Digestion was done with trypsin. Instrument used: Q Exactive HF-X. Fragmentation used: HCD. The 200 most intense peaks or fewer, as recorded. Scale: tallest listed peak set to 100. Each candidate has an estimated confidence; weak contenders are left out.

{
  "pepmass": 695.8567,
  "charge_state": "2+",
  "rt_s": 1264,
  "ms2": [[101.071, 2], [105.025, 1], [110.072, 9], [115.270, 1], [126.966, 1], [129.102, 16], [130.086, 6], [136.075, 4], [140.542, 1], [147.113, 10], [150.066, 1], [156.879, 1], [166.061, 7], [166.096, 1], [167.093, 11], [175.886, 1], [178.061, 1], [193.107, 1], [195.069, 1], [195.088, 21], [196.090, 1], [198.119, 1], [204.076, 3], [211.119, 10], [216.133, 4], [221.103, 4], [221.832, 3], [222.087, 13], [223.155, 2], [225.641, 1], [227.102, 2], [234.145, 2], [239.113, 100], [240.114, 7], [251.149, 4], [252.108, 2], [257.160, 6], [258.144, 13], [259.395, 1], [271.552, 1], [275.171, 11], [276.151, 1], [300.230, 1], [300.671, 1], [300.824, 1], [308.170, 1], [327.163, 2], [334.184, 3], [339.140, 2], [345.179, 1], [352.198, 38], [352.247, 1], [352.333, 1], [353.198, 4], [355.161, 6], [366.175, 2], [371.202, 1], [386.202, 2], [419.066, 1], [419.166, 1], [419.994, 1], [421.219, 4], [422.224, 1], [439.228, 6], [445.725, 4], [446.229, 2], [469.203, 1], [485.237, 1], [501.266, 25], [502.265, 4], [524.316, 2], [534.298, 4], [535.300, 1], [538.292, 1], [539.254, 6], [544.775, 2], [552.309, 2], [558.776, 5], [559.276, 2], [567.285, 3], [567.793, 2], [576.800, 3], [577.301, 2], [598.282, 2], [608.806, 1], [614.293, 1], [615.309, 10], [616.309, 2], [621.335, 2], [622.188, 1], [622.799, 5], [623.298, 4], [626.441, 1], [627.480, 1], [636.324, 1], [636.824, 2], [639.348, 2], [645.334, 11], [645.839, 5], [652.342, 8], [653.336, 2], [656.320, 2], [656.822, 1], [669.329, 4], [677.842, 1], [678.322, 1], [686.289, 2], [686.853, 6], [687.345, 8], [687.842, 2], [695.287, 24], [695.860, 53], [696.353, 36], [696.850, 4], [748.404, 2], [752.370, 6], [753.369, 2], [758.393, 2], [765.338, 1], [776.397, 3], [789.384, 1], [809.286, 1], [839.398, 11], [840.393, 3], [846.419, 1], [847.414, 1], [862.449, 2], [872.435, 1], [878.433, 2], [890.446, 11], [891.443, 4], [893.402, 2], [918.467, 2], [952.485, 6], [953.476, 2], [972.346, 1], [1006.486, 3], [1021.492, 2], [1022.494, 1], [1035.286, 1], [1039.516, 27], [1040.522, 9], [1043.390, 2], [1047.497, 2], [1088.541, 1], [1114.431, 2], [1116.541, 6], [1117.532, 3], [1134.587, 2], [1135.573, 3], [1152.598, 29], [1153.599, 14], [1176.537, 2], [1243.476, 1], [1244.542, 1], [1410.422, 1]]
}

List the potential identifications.
- THLSLSHNPEQK | almost certain

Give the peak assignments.
mz,ion
239.113,b2
695.860,prec++
352.198,b3
1152.598,y10
1039.516,y9
501.266,y4
129.102,y1-H2O
1153.599,y10 isotope
258.144,y2-NH3
890.446,b8
839.398,y7
275.171,y2
645.334,y11++
147.113,y1
615.309,y5
211.119,a2
110.072,Imm-H
1040.522,y9 isotope
687.345,prec-NH3++
257.160,y2-H2O
130.086,y1-NH3
752.370,y6
952.485,y8
686.853,prec-H2O++
439.228,b4
1116.541,b10
355.161,internal PEQ
645.839,y11++ isotope
622.799,b11++
558.776,b10++
421.219,b4-H2O
502.265,y4 isotope
251.149,internal HL
353.198,b3 isotope
891.443,b8 isotope
623.298,b11++ isotope
534.298,b5-H2O
445.725,b8++
221.103,b2-H2O
1135.573,y10-NH3
576.800,y10++
840.393,y7 isotope
776.397,b7
334.184,b3-H2O
223.155,internal HL-CO
639.348,b6
1134.587,y10-H2O
758.393,b7-H2O
446.229,b8++ isotope
621.335,b6-H2O
559.276,b10++ isotope
252.108,internal HN
748.404,a7
101.071,Imm-Q
524.316,a5
552.309,b5
1021.492,y9-H2O
616.309,y5 isotope
577.301,y10++ isotope
227.102,internal PE
386.202,y3-H2O
862.449,a8
598.282,y5-NH3
339.140,internal SHN
753.369,y6 isotope
636.824,y11-NH3++
687.842,prec-NH3++ isotope
614.293,b11-NH3++
1022.494,y9-H2O isotope
535.300,b5-H2O isotope
636.324,y11-H2O++
422.224,b4-H2O isotope
1088.541,a10
872.435,b8-H2O
469.203,internal NPEQ